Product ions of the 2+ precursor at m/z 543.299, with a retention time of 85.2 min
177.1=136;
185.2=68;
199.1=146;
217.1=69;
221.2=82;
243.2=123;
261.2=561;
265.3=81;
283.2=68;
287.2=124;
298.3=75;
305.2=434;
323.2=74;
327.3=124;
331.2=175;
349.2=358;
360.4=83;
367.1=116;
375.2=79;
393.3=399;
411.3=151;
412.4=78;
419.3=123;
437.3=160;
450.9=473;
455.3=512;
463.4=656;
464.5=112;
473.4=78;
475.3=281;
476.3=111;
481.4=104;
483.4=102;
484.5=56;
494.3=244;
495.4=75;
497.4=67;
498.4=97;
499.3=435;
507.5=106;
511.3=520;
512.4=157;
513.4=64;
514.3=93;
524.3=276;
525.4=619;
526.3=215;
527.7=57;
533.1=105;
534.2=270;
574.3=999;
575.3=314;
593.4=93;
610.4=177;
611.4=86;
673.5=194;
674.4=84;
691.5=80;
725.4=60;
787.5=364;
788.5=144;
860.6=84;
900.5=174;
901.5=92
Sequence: ALLN[+0.9840]VVDNAR
Chance of being right: 0.45
Competing matches: ALLNVVDNAR as its M+1 isotope 0.45
The 1 Da shift has two readings: isotope or deamidation.
From protein: 5'-3' exonuclease PLD3 (PLD3, Q8IV08); Species: Homo sapiens; Measured neutral mass: 1084.583 Da
Annotation (first sequence):
177.1=136 unknown;
185.2=68 b2;
199.1=146 unknown;
217.1=69 unknown;
221.2=82 unknown;
243.2=123 unknown;
261.2=561 unknown;
265.3=81 unknown;
283.2=68 unknown;
287.2=124 unknown;
298.3=75 b3;
305.2=434 unknown;
323.2=74 unknown;
327.3=124 unknown;
331.2=175 unknown;
349.2=358 unknown;
360.4=83 y3;
367.1=116 unknown;
375.2=79 unknown;
393.3=399 unknown;
411.3=151 unknown;
412.4=78 unknown;
419.3=123 unknown;
437.3=160 unknown;
450.9=473 unknown;
455.3=512 unknown;
463.4=656 unknown;
464.5=112 unknown;
473.4=78 unknown;
475.3=281 y4;
476.3=111 y4 13C;
481.4=104 unknown;
483.4=102 unknown;
484.5=56 unknown;
494.3=244 b5-H2O;
495.4=75 unknown;
497.4=67 unknown;
498.4=97 unknown;
499.3=435 unknown;
507.5=106 unknown;
511.3=520 unknown;
512.4=157 unknown;
513.4=64 unknown;
514.3=93 unknown;
524.3=276 unknown;
525.4=619 unknown;
526.3=215 unknown;
527.7=57 unknown;
533.1=105 unknown;
534.2=270 unknown;
574.3=999 y5;
575.3=314 y5 13C;
593.4=93 b6-H2O;
610.4=177 unknown;
611.4=86 unknown;
673.5=194 y6;
674.4=84 y6 13C;
691.5=80 unknown;
725.4=60 unknown;
787.5=364 unknown;
788.5=144 unknown;
860.6=84 unknown;
900.5=174 unknown;
901.5=92 unknown

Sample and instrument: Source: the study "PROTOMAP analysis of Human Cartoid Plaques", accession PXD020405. The sample was sourced from Homo sapiens. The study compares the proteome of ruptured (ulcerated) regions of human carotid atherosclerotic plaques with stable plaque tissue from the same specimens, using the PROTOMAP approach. Proteins were digested with trypsin. Ions fragmented via CID. MS2 resolution: low (0.5 m/z tolerance).